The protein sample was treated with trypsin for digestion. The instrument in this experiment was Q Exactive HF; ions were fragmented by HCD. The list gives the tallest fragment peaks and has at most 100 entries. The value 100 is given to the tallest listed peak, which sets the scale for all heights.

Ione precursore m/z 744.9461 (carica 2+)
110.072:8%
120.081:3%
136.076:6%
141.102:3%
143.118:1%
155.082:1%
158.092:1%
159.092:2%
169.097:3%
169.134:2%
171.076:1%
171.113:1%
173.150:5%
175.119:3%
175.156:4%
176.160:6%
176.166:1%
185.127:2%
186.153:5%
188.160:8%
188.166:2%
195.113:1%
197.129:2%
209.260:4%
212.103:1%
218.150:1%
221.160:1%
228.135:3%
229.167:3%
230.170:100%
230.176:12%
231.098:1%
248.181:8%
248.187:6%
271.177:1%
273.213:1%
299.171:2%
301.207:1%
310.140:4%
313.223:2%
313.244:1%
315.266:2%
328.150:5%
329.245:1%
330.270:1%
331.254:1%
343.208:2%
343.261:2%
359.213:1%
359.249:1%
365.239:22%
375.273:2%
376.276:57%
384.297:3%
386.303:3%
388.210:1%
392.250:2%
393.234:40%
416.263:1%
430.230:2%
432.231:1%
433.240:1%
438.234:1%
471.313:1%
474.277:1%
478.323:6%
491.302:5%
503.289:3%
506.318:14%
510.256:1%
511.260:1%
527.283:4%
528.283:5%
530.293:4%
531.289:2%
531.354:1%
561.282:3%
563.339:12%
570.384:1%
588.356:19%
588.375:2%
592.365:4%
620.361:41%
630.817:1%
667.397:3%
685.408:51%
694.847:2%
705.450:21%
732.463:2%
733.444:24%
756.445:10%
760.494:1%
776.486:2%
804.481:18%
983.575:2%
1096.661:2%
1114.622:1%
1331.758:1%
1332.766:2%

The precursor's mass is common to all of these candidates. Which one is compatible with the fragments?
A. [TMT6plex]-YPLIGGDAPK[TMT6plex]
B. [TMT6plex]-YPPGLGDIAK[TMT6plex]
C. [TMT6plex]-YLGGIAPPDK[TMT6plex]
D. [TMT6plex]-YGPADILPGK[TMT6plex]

Selected: C, [TMT6plex]-YLGGIAPPDK[TMT6plex]. Number of matched b and y ions: 3 for A, 3 for B, 13 for C and 3 for D.

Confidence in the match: 99%
Interpreted peaks: 136.076 (imm Y), 141.102 (int AP-CO), 143.118 (int LG-CO), 169.097 (int AP), 171.113 (int LG), 185.127 (int IA), 195.113 (int PP), 228.135 (int LGG), 230.170 (intact tag), 299.171 (int GGIA), 310.140 (int PPD), 359.249 (y1-NH3), 365.239 (a1), 376.276 (y1), 393.234 (b1), 474.277 (y2-NH3), 478.323 (a2), 491.302 (y2), 506.318 (b2), 563.339 (b3), 588.356 (y3), 592.365 (a4), 620.361 (b4), 667.397 (y4-H2O), 685.408 (y4), 705.450 (a5), 733.444 (b5), 756.445 (y5), 776.486 (a6), 804.481 (b6), 983.575 (y8), 1096.661 (y9)